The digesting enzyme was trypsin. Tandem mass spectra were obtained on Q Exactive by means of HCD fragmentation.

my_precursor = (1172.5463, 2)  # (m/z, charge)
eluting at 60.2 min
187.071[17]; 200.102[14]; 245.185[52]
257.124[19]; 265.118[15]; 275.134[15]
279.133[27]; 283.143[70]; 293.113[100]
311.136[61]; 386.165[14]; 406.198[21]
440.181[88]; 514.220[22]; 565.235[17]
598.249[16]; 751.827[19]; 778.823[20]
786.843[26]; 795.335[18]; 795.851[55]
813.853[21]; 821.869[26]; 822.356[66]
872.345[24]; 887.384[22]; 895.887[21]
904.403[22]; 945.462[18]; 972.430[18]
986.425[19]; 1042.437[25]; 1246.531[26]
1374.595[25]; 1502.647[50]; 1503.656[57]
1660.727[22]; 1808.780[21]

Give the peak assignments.
245.185 [y2], 187.071 [b2], 386.165 [b4], 514.220 [b5], 1246.531 [b11], 1374.595 [b12], 1502.647 [b13], 751.827 [b13²⁺], 795.335 [b14²⁺], 1660.727 [b15], 904.403 [b16²⁺], 872.345 [b8-NH3], 786.843 [b14-NH3²⁺], 821.869 [b15-H2O²⁺], 822.356 [b15-NH3²⁺], 895.887 [b16-NH3²⁺], 406.198 [int(YEI)], 440.181 [int(FYE)], 1503.656 [b13 iso1]

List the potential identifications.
{"ADAQQNNFNKDQQSAFYEIL": "99%"}